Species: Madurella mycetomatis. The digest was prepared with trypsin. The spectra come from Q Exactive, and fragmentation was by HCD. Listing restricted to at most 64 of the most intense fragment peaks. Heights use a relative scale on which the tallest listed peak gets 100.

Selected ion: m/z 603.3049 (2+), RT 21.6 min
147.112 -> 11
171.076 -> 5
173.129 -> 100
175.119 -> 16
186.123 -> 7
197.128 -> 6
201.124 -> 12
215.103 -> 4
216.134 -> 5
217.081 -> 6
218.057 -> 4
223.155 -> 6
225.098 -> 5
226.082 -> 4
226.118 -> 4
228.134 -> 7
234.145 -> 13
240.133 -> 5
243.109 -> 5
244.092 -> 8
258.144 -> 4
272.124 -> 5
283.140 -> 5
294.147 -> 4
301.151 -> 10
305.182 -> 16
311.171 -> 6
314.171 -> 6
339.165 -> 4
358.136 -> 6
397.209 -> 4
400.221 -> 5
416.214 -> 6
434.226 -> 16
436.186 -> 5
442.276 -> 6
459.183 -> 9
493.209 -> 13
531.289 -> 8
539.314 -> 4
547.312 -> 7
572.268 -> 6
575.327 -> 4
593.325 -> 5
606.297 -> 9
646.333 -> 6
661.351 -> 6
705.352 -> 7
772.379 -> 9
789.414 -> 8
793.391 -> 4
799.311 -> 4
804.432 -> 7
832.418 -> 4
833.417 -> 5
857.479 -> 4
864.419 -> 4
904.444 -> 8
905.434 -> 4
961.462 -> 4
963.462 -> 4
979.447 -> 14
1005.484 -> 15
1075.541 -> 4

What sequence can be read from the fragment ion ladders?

Given a precursor m/z of 603.3049 and a charge of 2+, the neutral mass equals 1204.595 Da.

y series | from C-terminus | start H2O + H+ (19.018):
y1 147.112: +128.094 = K
y2 234.145: +87.033 = S
y3 305.182: +71.037 = A
y4 434.226: +129.044 = E
y5 547.312: +113.086 = L/I
y6 661.351: +114.039 = N
y7 789.414: +128.063 = Q
y8 904.444: +115.030 = D
y9 1005.484: +101.040 = T
From the last y ion to the intact peptide (MH+): 200.12 = a gap (could be L/I + S, or T + V, in either order)

Reading the b ions from the N-terminus, with a proton (1.007) as the start:
b2 201.124: +200.117 = a gap (could be L/I + S, or T + V, in either order)
b ion 772.379: +571.255 = a stretch of undetermined residues

So far the sequence reads [200.117 Da]TDQNLEASK, with masses in place of the unread parts. Read L as L or I.

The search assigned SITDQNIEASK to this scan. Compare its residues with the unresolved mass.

200.117 Da is SI, whose residues add up to 200.116.
Calculated mass 1204.594 Da; observed 1204.595 Da.

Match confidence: very strong
Marked peaks: 147.112 y1; 173.129 a2; 201.124 b2; 216.134 y2-H2O; 217.081 int TD; 228.134 int NI; 234.145 y2; 243.109 int QN; 244.092 int DQ; 305.182 y3; 314.171 int IEA; 358.136 int DQN; 416.214 y4-H2O; 434.226 y4; 459.183 int TDQN; 547.312 y5; 661.351 y6; 772.379 b7; 789.414 y7; 904.444 y8; 1005.484 y9